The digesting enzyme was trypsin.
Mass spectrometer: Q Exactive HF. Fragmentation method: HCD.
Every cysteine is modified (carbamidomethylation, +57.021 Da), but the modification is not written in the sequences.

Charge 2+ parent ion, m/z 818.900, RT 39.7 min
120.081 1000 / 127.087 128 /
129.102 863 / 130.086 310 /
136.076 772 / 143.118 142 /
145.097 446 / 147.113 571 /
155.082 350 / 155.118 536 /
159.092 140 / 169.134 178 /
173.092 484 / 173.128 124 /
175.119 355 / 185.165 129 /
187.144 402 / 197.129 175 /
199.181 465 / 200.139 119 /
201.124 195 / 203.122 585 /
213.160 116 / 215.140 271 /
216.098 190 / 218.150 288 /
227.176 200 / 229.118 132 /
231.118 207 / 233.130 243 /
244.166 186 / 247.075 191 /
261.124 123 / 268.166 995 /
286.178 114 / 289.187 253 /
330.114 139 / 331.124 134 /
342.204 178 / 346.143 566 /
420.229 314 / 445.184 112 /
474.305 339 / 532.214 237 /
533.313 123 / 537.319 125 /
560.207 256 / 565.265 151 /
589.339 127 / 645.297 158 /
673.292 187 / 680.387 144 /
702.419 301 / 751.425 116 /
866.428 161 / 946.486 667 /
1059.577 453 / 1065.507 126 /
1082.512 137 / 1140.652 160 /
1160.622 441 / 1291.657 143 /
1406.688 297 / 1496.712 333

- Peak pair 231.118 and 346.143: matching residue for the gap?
  The gap amounts to 115.025; the matching residue is aspartate (D) at residue mass 115.027.

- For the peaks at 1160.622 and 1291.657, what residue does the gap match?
  Gap of 131.035 observed, consistent with residue mass 131.040 for methionine (M).

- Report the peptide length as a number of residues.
  14 residues long.

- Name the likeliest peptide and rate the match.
  VMDMTIEDLDLSVR
Posterior probability: 99%
Next best: none

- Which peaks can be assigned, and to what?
  946.486 -> y8, 203.122 -> a2, 346.143 -> b3, 1059.577 -> y9, 1160.622 -> y10, 175.119 -> y1, 474.305 -> y4, 702.419 -> y6, 1406.688 -> y12, 231.118 -> b2, 342.204 -> int. LDL, 1291.657 -> y11, 589.339 -> y5

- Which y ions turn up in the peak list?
  y1, y4, y5, y6, y8, y9, y10, y11 and y12.

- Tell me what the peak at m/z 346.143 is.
  The signal at m/z 346.143 is annotated b3: the first 3 residues (VMD), charge 1+.